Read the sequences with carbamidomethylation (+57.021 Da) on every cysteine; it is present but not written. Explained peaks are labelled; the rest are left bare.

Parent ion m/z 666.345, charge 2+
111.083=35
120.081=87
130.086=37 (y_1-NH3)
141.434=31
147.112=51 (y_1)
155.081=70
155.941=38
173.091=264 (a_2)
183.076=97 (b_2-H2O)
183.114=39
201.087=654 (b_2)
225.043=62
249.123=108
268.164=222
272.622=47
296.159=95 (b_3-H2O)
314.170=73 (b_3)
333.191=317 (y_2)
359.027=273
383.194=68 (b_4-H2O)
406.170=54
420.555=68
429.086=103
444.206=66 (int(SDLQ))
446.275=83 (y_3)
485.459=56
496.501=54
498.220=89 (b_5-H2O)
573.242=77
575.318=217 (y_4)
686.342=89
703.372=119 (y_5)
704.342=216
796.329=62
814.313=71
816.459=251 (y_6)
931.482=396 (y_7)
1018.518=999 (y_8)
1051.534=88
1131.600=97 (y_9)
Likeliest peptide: EAISDLQQ(deam)LWK
Conf.: very high
Mods: deamidation on Q8 | Theoretical neutral mass: 1330.6769 Da | Bonds covered: 9 of 10 | Order taken from the database: E1-A2

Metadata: The biological material was derived from Homo sapiens. The peptides result from digestion with trypsin. Fragmentation was carried out by HCD.